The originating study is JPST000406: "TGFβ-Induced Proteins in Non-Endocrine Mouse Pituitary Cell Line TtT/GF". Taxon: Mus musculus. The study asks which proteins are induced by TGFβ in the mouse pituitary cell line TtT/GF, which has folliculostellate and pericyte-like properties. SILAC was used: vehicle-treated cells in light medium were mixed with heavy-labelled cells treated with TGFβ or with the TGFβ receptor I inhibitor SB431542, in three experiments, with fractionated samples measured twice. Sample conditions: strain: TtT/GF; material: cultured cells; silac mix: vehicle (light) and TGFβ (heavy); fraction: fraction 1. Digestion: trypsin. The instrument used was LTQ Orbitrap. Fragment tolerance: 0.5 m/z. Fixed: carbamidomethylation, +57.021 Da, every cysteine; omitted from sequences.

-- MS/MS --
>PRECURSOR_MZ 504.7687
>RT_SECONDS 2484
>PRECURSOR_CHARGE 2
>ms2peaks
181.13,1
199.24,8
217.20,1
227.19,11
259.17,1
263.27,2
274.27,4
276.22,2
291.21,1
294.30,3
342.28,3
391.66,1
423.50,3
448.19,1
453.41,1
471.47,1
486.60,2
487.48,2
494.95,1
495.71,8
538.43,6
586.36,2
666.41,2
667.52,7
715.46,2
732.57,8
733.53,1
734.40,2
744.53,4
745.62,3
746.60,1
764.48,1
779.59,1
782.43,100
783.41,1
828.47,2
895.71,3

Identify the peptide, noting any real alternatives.
LLDEDEIR[Label:13C(6)]
P(correct): 99%

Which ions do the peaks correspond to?
199.24 [a2], 227.19 [b2], 294.30 [y2], 342.28 [b3], 423.50 [y3], 495.71 [prec-H2O++], 538.43 [y4], 667.52 [y5], 782.43 [y6], 783.41 [y6 isotope], 895.71 [y7]

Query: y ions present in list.
y2, y3, y4, y5, y6 and y7.